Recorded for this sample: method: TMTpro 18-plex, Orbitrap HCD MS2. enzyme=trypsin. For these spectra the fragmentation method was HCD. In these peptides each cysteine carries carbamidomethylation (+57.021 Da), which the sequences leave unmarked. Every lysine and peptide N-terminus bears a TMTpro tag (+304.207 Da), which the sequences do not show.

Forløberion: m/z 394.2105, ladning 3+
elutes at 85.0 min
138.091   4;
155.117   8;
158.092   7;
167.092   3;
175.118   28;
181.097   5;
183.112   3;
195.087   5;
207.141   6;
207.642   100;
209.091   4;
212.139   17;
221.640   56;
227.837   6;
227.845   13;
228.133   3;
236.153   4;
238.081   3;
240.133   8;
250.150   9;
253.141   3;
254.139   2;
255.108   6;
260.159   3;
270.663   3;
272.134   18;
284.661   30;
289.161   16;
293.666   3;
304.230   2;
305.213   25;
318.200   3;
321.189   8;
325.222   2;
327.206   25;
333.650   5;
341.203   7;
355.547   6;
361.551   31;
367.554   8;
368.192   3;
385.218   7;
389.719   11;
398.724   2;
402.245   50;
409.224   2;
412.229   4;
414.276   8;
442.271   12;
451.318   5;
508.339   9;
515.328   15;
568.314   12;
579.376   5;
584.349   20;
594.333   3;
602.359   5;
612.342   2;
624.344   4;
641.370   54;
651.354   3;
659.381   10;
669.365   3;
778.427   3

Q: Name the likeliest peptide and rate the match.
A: HGS(ph)ILNR, probability 99%

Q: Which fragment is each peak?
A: 158.092 y1-NH3; 175.118 y1; 221.640 b1++; 228.133 LN internal; 250.150 b2++; 272.134 y2-NH3; 284.661 b3-H3PO4++; 289.161 y2; 305.213 intact tag; 321.189 y6-H3PO4++; 333.650 b3++; 341.203 b4-H3PO4++; 361.551 precursor-H3PO4+++; 385.218 y3-NH3; 402.245 y3; 414.276 a1; 442.271 b1; 515.328 y4; 568.314 b3-H3PO4; 584.349 y5-H3PO4; 641.370 y6-H3PO4

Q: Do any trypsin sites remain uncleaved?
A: Missed cleavages: none.

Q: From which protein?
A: Rho guanine nucleotide exchange factor 12 (ARHGEF12, Q9NZN5), residues 20 to 26.